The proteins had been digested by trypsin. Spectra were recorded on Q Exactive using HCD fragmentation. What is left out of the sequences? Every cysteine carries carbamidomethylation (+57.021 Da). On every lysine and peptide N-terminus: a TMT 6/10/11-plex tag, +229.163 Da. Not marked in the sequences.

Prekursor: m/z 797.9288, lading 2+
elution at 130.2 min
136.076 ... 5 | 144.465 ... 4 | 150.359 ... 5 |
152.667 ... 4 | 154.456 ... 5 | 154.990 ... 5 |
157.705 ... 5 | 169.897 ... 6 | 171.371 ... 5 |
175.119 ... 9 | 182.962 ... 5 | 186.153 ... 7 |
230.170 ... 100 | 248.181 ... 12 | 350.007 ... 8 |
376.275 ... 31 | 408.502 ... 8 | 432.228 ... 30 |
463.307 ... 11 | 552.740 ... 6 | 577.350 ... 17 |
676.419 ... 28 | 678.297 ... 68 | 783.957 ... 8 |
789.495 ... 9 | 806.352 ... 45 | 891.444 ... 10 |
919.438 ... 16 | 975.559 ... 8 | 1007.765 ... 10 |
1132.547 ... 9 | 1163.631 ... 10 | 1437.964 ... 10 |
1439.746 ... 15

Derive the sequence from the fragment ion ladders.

Precursor at m/z 797.9288 and 2+, hence neutral mass 1593.843 Da.

Series: y; read from: C-terminus; start: water plus a proton (19.018):
y1 376.275: +357.257 = K(+229.16)
y2 463.307: +87.032 = S
y3 577.350: +114.043 = N
y4 676.419: +99.069 = V
y5 789.495: +113.076 = L/I
y(n) 1163.631: +374.136 = an open gap
Remainder from the last y ion to MH+: 431.22 = tentatively D + S, after taking off the terminal +229.16, order unknown

b ladder, starting at 1.007 for a proton, read from the N-terminus:
b2 432.228: +431.221 = tentatively A + M, or D + S, after taking off the terminal +229.16, order unknown
b4 678.297: +246.069 = tentatively D + M, order unknown
b5 806.352: +128.055 = Q
b6 919.438: +113.086 = L/I
b8 1132.547: +213.109 = tentatively G + R, or N + V, order unknown
Beyond the last b ion, up to the whole peptide (MH+, less water): 444.29 = tentatively K(+229.16) + S, order unknown

Result: {431.221}{246.069}QLVNSK, incomplete where a mass is shown. Any L could be I.

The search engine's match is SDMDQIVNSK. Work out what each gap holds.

431.221: (tmt)-SD, 431.222 by calculation
246.069: MD, 246.067 by calculation
Its calculated mass is 1593.844 Da, and the precursor gives 1593.843.

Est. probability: 0.99
Fragment assignments:
230.170  whole tag
376.275  y(1)
432.228  b(2)
463.307  y(2)
577.350  y(3)
676.419  y(4)
678.297  b(4)
789.495  y(5)
806.352  b(5)
891.444  a(6)
919.438  b(6)
1132.547  b(8)
1163.631  y(8)